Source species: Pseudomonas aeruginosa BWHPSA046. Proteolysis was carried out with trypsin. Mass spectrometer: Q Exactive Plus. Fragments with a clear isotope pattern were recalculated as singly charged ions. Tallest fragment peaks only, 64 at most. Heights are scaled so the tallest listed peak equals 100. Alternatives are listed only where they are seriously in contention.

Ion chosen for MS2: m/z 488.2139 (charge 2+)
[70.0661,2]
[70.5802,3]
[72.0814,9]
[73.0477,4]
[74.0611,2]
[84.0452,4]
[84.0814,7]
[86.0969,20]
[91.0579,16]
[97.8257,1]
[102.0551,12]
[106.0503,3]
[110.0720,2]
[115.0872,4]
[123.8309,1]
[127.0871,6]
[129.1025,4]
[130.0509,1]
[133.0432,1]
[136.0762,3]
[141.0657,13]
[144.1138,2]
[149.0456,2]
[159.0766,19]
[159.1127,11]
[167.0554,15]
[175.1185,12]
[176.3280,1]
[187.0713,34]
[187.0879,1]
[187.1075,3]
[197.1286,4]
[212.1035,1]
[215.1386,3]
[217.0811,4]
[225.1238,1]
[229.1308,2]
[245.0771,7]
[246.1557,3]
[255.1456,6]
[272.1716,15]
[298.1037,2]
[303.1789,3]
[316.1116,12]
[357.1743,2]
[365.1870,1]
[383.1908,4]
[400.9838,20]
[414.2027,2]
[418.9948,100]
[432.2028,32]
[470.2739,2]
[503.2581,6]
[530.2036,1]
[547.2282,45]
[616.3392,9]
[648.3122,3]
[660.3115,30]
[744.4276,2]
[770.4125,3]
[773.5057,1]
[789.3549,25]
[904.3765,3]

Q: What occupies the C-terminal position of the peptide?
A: Arginine (R)

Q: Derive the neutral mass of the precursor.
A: In daltons, 974.413, from (m/z − 1.00728) × 2.

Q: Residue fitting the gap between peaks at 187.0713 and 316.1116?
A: The peaks are 129.0403 apart, matching glutamate (E) with residue mass 129.0426.

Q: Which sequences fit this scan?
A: ADELDC(+57.02)PR
Certainty: almost certain

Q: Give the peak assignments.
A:
mz,ion
70.0661,immonium P
84.0452,immonium E-H2O
86.0969,immonium L/I
102.0551,immonium E
133.0432,immonium C(cam)
159.0766,a2
175.1185,y1
187.0713,b2
217.0811,internal DE-CO
245.0771,internal DE
255.1456,y2-NH3
272.1716,y2
298.1037,b3-H2O
316.1116,b3
432.2028,y3
530.2036,y4-NH3
547.2282,y4
660.3115,y5
789.3549,y6
904.3765,y7

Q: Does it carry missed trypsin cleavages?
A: None.